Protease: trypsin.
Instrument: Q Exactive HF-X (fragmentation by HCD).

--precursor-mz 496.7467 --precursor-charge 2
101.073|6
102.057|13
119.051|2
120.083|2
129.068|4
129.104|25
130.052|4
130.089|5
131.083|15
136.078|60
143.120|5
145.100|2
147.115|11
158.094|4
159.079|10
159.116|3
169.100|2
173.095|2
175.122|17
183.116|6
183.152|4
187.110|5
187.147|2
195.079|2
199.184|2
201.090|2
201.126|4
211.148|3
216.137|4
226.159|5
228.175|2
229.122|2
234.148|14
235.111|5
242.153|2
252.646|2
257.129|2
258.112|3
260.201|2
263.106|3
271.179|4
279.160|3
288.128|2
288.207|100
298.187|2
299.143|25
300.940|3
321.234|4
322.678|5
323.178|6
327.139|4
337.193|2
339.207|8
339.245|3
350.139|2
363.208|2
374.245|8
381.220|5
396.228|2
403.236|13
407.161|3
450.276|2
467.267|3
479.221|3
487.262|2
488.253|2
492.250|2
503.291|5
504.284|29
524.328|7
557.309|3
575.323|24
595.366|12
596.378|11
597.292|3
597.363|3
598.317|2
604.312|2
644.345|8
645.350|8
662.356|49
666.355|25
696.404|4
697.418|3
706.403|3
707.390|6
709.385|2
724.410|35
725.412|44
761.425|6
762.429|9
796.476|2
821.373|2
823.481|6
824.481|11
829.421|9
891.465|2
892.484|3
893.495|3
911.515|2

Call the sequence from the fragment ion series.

The precursor m/z of 496.7467 at charge 2+ translates to a neutral mass of 991.479 Da.

y fragments, read from the C-terminus, starting with one water and one proton (19.018):
y1 147.115: +128.097 = K
y2 260.201: +113.086 = L/I
y(n) 374.245: +114.044 = a mass that would fit N, or G + G
y(n) 503.291: +129.046 = E
y(n) 666.355: +163.064 = Y
y(n) 829.421: +163.066 = Y
Last y ion to whole peptide (MH+): 163.07 = Y

Combined: YYYE[114.044]LK. These steps give only the mass of each gap. L = Leu or Ile.

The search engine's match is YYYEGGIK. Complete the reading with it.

114.044: GG, 114.043 by calculation
Total: 991.465 Da calculated, 991.479 Da from the precursor.

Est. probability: 99%
Peaks accounted for: y1 = 147.115 | y2 = 260.201 | y4 = 374.245 | y5 = 503.291 | y6 = 666.355 | y7 = 829.421 | b2 = 327.139 | y1-H2O = 129.104 | y1-NH3 = 130.089 | a2 = 299.143 | immonium E = 102.057 | immonium Y = 136.078
Likely co-fragmented peptide: KPLQGAEVSATDLR/3 at m/z 495.61, with y1 = 175.122 | b2 = 226.159 | y2 = 288.207 | b3 = 339.245 | y3 = 403.236 | y4 = 504.284 | b5 = 524.328 | y5 = 575.323 | b6 = 595.366 | y6 = 662.356 | b7 = 724.410 | y7 = 761.425 | b8 = 823.481